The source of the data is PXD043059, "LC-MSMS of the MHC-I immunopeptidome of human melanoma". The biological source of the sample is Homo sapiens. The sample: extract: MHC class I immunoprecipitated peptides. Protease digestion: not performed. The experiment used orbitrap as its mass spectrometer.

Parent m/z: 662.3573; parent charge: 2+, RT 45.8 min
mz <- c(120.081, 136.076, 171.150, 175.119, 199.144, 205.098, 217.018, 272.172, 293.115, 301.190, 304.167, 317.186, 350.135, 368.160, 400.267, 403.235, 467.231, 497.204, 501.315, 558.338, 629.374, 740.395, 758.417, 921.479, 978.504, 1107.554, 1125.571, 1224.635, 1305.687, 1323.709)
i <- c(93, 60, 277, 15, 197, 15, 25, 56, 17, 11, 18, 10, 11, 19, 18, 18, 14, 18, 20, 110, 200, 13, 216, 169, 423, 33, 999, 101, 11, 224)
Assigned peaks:
175.119 → y1
272.172 → y2
400.267 → y3
501.315 → y4
558.338 → y5
629.374 → y6
758.417 → y7
921.479 → y8
978.504 → y9
1125.571 → y10
1224.635 → y11
199.144 → b2
403.235 → b4
1107.554 → y10-18
171.150 → a2
1323.709 → precursor
205.098 → internal-FG
293.115 → internal-YE
304.167 → internal-VFG
350.135 → internal-GYE
368.160 → internal-FGY
467.231 → internal-VFGY
497.204 → internal-FGYE
120.081 → immonium F
136.076 → immonium Y
Rank 1: VVFGYEAGTKPR
Match probability: 0.99
Close rivals: none in contention
Modified residues: none
Formula: C61H94N16O17
Theoretical neutral mass: 1322.6983 Da
Mass error: +1.3 ppm
Intensity explained: 98%
Bond coverage: 11 of 11
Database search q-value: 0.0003
Precursor neutral mass: 1322.700 Da
Order not shown by the fragments: none